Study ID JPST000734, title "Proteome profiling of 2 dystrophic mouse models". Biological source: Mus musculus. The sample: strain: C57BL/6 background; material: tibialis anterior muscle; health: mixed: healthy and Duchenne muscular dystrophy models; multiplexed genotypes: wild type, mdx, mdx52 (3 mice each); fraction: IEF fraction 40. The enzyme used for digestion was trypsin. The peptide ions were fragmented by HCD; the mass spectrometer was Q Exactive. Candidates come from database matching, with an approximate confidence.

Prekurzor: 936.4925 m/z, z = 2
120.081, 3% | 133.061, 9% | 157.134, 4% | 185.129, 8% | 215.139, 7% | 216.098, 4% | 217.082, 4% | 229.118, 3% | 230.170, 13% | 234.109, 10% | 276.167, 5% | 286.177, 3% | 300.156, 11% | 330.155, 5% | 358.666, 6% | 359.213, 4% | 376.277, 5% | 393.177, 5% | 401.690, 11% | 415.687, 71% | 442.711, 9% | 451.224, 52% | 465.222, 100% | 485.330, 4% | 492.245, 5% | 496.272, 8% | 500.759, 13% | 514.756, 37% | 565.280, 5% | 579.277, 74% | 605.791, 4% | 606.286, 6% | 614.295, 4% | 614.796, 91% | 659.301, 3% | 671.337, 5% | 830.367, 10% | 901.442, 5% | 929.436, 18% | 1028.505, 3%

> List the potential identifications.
{"(tmt)-EHM(diox)GNVVEALIALTN": 0.90}

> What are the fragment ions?
133.061,y1 +N
234.109,y2 +T
359.213,b1 +(tmt)-E
496.272,b2 +H
659.301,b3 +M(diox)
830.367,b5 +GN
929.436,b6 +V
1028.505,b7 +V
514.756,b7²⁺
579.277,b8²⁺ +E
614.796,b9²⁺ +A
671.337,b10²⁺ +L
216.098,y2-H2O
217.082,y2-NH3
605.791,b9-H2O²⁺
606.286,b9-NH3²⁺
901.442,a6
157.134,internal-AL-CO
185.129,internal-AL
215.139,internal-LT
229.118,internal-VE
286.177,internal-ALT
300.156,internal-VEA
230.170,whole tag

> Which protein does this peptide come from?
Huntingtin-interacting protein K (Hypk, Q9CR41), residues 107 to 121.

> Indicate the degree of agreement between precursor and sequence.
The m/z should be 936.4904 in theory, so the error is +2.3 ppm.